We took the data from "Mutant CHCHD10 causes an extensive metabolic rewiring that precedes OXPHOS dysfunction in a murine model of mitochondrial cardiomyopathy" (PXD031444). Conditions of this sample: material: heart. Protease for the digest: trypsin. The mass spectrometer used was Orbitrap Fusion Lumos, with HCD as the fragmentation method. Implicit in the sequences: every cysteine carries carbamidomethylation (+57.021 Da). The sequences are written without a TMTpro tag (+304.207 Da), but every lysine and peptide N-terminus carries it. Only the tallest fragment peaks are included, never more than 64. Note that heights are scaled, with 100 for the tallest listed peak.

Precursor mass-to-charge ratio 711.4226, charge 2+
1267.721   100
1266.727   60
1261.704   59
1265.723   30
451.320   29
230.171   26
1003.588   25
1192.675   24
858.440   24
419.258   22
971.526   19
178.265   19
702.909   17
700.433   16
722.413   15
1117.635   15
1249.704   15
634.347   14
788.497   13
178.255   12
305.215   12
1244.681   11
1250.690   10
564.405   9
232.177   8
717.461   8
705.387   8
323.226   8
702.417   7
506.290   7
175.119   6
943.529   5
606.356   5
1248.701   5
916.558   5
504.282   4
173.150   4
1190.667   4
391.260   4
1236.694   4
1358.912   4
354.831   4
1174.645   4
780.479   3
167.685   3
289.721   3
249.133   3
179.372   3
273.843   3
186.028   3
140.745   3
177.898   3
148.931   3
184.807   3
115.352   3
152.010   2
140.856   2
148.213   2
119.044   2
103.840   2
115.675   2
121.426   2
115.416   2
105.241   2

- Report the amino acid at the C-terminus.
  K = lysine.

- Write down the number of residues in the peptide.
  Peptide length = 7 residues.

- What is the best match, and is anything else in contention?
  NSQAH[Oxidation]LK (90%)

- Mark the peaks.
  y1: 451.320
y6: 1003.588
b5: 858.440
b1: 419.258
b6: 971.526
p-NH3(2+): 702.909
y3-NH3: 700.433
b3: 634.347
y4: 788.497
whole tag: 305.215
y2: 564.405
y3: 717.461
b4: 705.387
p-H2O(2+): 702.417
b2: 506.290
a6: 943.529
a3: 606.356
y5: 916.558
a1: 391.260

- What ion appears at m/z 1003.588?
  m/z 1003.588 is assigned as y6, that is, the last 6 residues (SQAHLK), charge 1+.

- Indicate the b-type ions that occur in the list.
  b1, b2, b3, b4, b5 and b6.

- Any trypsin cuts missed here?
  The peptide contains none.

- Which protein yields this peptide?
  Myosin-6 (Myh6, Q02566), residues 1647 to 1653 (not unique: other genes encoding it, 1).